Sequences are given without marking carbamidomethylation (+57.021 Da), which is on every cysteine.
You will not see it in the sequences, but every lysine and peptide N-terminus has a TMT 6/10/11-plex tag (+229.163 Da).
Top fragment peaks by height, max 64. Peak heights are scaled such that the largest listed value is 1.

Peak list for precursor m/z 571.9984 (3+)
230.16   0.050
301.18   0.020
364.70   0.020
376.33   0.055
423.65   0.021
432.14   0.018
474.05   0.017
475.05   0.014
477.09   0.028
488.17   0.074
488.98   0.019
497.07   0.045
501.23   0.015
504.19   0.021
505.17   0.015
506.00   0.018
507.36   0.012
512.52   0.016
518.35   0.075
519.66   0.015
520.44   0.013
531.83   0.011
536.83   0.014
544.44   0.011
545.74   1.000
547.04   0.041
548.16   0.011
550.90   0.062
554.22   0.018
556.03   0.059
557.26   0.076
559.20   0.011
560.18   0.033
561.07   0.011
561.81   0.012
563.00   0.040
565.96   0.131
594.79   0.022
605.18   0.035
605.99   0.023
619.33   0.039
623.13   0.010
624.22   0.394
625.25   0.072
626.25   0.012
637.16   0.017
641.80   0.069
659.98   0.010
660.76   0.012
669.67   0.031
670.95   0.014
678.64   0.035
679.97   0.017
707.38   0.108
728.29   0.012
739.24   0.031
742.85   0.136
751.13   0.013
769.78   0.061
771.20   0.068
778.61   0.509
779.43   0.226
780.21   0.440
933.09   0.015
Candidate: AMGKEDFTK, 0.99
Calculated mass: 1712.9740 Da
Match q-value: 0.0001
Taxon: Mus musculus
Neutral mass: 1712.973 Da
Peak annotations: b1 (301.18), y1 (376.33), b6++ (545.74), p-H2O+++ (565.96), b7++ (619.33), y3 (624.22), y3 iso1 (625.25), y7++ (641.80), y8++ (707.38)

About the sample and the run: Sample origin: Mus musculus. Proteins were digested with trypsin. Precursors were fragmented using CID. MS2 resolution: low (0.5 m/z tolerance).